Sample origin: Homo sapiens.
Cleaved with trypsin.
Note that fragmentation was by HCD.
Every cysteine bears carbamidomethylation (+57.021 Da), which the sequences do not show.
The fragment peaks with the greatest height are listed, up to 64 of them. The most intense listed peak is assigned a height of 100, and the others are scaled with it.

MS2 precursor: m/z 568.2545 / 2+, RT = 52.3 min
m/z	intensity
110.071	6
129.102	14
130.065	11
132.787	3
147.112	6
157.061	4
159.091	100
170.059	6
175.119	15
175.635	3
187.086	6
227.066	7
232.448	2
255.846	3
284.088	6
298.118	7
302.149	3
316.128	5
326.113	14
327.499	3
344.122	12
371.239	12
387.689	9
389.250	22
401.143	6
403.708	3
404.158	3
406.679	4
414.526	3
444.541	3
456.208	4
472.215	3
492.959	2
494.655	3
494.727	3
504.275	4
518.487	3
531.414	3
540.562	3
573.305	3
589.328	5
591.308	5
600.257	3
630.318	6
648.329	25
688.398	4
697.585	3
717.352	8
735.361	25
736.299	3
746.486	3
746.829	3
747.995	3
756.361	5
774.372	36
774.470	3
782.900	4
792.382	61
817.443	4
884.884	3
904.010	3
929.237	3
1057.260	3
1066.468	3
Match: [Acetyl]-DWGSGSDTLR
Match probability: 99%
PTMs: acetylation on the N-terminus
Formula: C47H70N14O19
Mass error: +0.2 ppm
Protein match: Sarcoplasmic/endoplasmic reticulum calcium ATPase 3 (ATP2A3, Q93084)
Protein's organism: Homo sapiens
Fragment annotation: 159.091: W immonium, 175.119: y1, 316.128: a2, 326.113: b2-H2O, 344.122: b2, 371.239: y3-H2O, 387.689: y8-H2O++, 389.250: y3, 401.143: b3, 504.275: y4, 591.308: y5, 630.318: y6-H2O, 648.329: y6, 717.352: y7-H2O, 735.361: y7, 774.372: y8-H2O, 792.382: y8